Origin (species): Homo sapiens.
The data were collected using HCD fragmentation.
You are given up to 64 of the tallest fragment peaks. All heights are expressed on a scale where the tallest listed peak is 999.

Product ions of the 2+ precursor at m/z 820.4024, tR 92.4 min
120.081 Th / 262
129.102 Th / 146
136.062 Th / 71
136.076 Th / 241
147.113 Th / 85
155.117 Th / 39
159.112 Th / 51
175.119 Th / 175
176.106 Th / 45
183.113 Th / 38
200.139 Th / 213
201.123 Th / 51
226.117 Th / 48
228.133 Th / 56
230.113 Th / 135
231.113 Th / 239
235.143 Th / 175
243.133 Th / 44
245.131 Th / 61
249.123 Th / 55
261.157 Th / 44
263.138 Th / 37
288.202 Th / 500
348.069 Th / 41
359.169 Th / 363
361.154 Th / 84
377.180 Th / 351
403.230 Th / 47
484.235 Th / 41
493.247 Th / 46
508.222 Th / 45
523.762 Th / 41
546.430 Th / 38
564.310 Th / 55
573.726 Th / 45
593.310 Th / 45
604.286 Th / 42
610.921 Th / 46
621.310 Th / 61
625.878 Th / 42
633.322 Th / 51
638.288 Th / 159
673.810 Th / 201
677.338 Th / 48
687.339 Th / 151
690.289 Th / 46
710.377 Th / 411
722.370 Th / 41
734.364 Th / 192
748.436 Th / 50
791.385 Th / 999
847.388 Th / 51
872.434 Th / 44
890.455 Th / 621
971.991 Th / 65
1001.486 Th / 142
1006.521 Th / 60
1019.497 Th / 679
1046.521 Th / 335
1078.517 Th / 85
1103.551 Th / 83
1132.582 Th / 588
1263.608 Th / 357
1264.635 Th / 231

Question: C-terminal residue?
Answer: Arginine, i.e. R.

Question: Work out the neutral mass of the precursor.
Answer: Multiplying (m/z − 1.00728) by 2 gives a neutral mass of 1638.790 Da.

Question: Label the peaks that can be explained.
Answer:
120.081  immonium F
175.119  y1
230.113  internal TQ
231.113  b2-18
243.133  internal LE
245.131  internal ML
249.123  b2
288.202  y2
359.169  b3-18
361.154  internal TQM
377.180  b3
403.230  y3
508.222  b4
593.310  a5
604.286  b5-17
621.310  b5
633.322  y5
687.339  y12-18^2+
734.364  y6
791.385  y7
872.434  y8-18
890.455  y8
1001.486  y9-18
1019.497  y9
1132.582  y10
1263.608  y11

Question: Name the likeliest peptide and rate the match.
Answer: FTQMLEVGTTEDLR (99%)

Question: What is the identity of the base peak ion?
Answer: m/z 791.385 represents y7, namely the last 7 residues (GTTEDLR), charge 1+.

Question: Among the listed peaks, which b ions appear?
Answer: b2, b3, b4 and b5.

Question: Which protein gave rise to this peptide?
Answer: Unhealthy ribosome biogenesis protein 2 homolog (URB2, Q14146), residues 1231 to 1244.

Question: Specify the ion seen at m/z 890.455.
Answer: The ion observed at m/z 890.455 is y8. It represents the last 8 residues (VGTTEDLR), charge 1+.